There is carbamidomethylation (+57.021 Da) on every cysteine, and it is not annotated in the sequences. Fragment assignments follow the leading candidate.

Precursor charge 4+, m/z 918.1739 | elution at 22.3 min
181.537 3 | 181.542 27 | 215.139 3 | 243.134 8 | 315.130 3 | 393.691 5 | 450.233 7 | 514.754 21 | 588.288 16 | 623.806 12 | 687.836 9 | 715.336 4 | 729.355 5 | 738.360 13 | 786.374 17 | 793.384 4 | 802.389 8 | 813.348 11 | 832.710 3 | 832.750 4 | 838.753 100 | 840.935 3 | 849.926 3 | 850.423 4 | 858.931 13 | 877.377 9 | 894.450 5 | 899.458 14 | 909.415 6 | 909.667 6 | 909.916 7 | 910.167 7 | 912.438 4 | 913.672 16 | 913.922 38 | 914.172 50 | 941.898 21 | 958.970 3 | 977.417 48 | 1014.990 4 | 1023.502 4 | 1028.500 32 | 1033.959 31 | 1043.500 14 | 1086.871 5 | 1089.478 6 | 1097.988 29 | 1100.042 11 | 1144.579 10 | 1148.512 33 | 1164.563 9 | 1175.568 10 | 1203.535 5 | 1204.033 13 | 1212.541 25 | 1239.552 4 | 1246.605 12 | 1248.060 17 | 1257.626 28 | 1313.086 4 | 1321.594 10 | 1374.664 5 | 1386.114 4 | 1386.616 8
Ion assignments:
215.139: internal LT
243.134: internal LE
315.130: internal EQG
393.691: b7 2+
450.233: b8 2+
514.754: b9 2+
588.288: b10 2+
623.806: b11 2+
687.836: b12 2+
715.336: b6
729.355: b13-H2O 2+
738.360: b13 2+
786.374: b7
793.384: b14-H2O 2+
802.389: b14 2+
813.348: y13 2+
849.926: b15-H2O 2+
850.423: b15-NH3 2+
858.931: b15 2+
877.377: y14 2+
894.450: b16 2+
899.458: b8
913.672: precursor-H2O 4+
913.922: precursor-NH3 4+
914.172: precursor-NH3 4+ isotope
941.898: y15 2+
958.970: b17 2+
977.417: y16 2+
1028.500: b9
1033.959: y17 2+
1089.478: y18-NH3 2+
1097.988: y18 2+
1148.512: y19 2+
1175.568: b10
1203.535: y20-H2O 2+
1204.033: y20-NH3 2+
1212.541: y20 2+
1239.552: y21-NH3 2+
1246.605: b11
1248.060: y21 2+
1313.086: y22-NH3 2+
1321.594: y22 2+
1374.664: b12
1386.114: y23 2+
1386.616: y23 2+ isotope
Leading candidate: QRETEAALEFAQTQLAEQGEESRECLTEMER
Chance of being right: 90%
Calculated mass: 3668.6683 Da
Precursor mass error: -0.5 ppm
Matched intensity: 71%

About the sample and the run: The sample material stems from Homo sapiens. The digesting enzyme was trypsin. The data come from Orbitrap Eclipse.